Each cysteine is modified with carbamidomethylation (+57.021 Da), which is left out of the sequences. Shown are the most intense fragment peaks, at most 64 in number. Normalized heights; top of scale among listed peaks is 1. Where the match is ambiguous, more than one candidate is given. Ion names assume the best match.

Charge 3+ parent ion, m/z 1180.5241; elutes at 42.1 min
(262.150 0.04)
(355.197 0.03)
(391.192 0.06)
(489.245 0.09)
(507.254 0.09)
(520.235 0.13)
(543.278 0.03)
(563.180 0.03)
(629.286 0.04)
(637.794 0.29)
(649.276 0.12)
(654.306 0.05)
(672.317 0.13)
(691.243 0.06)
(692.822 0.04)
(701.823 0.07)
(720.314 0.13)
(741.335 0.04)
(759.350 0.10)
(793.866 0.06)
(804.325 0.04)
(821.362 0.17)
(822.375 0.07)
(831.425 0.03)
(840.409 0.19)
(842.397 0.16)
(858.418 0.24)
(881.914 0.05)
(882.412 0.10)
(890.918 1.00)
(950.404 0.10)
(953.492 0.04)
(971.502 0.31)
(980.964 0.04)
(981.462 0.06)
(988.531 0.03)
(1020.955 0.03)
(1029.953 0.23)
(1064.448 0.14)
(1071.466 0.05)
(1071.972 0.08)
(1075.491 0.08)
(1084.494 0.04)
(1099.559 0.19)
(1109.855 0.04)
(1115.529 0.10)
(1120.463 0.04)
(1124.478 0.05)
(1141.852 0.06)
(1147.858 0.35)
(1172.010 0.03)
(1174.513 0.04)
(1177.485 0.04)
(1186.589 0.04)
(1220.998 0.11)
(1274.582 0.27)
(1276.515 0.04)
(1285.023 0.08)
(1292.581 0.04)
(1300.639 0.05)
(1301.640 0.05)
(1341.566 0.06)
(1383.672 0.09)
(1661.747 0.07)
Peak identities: 262.150 [y2] | 391.192 [y3] | 520.235 [y4] | 649.276 [y5] | 720.314 [y6] | 821.362 [y7] | 950.404 [y8] | 1064.448 [y9] | 1274.582 [y11] | 637.794 [y11++] | 701.823 [y12++] | 793.866 [y14++] | 842.397 [y15++] | 890.918 [y16++] | 1029.953 [y18++] | 1120.463 [y19++] | 1177.485 [y20++] | 1220.998 [y21++] | 1285.023 [y22++] | 1341.566 [y23++] | 355.197 [b4] | 543.278 [b6] | 672.317 [b7] | 759.350 [b8] | 858.418 [b9] | 971.502 [b10] | 1099.559 [b11] | 1186.589 [b12] | 1300.639 [b13] | 629.286 [y11-NH3++] | 692.822 [y12-H2O++] | 881.914 [y16-H2O++] | 882.412 [y16-NH3++] | 980.964 [y18-H3PO4++] | 1020.955 [y18-H2O++] | 1071.466 [y19-H3PO4++] | 1172.010 [y21-H3PO4++] | 1276.515 [y22-NH3++] | 1292.581 [y23-H3PO4++] | 654.306 [b7-H2O] | 741.335 [b8-H2O] | 840.409 [b9-H2O] | 953.492 [b10-H2O] | 1383.672 [b14-H3PO4] | 1661.747 [b16-H3PO4] | 1147.858 [prec-H3PO4+++] | 1174.513 [prec-H2O+++] | 507.254 [int. PPPSQ] | 981.462 [y18-H3PO4++ 13C] | 1071.972 [y19-H3PO4++ 13C] | 1301.640 [b13 13C]
Ranking:
1. APVSSTESVIQSNT(+79.97)PT(+79.97)PPPSQPLNETAEEESR (prob. 99%)
Elemental formula: C141H229N39O63P2
Calculated mass: 3538.5390 Da
Mass error: +3.2 ppm
Share of listed intensity explained: 89%
Bond coverage: 23 of 31
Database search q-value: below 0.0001
Source protein: Echinoderm microtubule-associated protein-like 4 (EML4, Q9HC35)
Residues: 884-915
Organism: Homo sapiens
Neutral mass: 3538.550 Da
Order not shown by the fragments: A1-S4, S5-T6, P15-T16, P19-S20, P22-L23, S31-R32

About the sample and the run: In terms of species, the sample is from Homo sapiens. Enzyme used for proteolysis: trypsin. Measured on autoflex.